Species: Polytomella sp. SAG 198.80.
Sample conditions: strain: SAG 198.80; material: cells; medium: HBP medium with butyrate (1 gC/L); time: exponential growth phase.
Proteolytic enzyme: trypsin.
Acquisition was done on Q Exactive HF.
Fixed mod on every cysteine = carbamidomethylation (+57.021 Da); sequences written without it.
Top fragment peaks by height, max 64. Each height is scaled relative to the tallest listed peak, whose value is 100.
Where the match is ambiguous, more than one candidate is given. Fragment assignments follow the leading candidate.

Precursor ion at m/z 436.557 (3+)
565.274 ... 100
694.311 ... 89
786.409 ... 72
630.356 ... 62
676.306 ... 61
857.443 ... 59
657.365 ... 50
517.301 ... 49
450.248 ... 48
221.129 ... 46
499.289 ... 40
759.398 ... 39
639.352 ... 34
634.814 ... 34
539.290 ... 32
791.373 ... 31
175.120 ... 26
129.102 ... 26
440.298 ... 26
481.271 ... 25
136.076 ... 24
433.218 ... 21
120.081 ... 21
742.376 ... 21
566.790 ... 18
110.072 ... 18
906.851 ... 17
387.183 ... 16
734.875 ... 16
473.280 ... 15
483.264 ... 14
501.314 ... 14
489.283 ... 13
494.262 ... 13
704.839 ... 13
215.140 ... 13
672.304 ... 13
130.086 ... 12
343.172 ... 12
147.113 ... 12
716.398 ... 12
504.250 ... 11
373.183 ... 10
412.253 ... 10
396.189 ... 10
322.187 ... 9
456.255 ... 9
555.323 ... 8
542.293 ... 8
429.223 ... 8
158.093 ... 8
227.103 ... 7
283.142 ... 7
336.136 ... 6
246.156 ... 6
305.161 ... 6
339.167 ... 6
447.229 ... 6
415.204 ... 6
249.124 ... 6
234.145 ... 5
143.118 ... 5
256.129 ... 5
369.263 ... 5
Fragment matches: 565.274 y4, 694.311 y5, 676.306 y5-H2O, 517.301 b5, 450.248 y3, 499.289 b5-H2O, 791.373 y6, 175.120 y1, 433.218 y3-NH3, 120.081 F immonium, 387.183 y6-H2O^2, 412.253 b4-H2O, 396.189 y6^2, 322.187 y2, 158.093 y1-NH3, 283.142 y4^2, 305.161 y2-NH3
Top hit: KTLSSPEDQFR
Assignment confidence: high
Alternatives: none
Modifications: none; Chemical formula: C56H90N16O20; Monoisotopic mass: 1306.6517 Da; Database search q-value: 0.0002; Observed mass: 1306.649 Da